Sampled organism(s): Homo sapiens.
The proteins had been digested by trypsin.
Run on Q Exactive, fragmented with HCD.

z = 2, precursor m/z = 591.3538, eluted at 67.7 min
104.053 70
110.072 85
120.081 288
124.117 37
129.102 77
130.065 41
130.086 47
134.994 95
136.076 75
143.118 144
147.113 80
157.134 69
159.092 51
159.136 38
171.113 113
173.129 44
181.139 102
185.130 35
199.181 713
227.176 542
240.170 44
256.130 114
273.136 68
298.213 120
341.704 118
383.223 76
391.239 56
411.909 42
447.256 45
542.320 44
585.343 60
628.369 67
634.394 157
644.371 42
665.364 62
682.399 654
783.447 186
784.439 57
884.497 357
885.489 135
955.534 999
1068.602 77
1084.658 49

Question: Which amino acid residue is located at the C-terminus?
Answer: Arginine, i.e. R.

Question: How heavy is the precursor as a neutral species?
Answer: Take the m/z, subtract 1.00728, multiply what remains by 2, and you get 1180.693 Da.

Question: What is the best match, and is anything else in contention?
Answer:
* ILATTPSAVFR[Label:13C(6)]	99%

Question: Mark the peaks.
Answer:
120.081  immonium F
143.118  int AV-CO
157.134  int LA-CO
171.113  int AV
181.139  y1
185.130  int LA
199.181  a2
227.176  b2
256.130  int PSA
298.213  b3
341.704  y6 2+
383.223  y7-H2O 2+
585.343  y5
682.399  y6
783.447  y7
884.497  y8
955.534  y9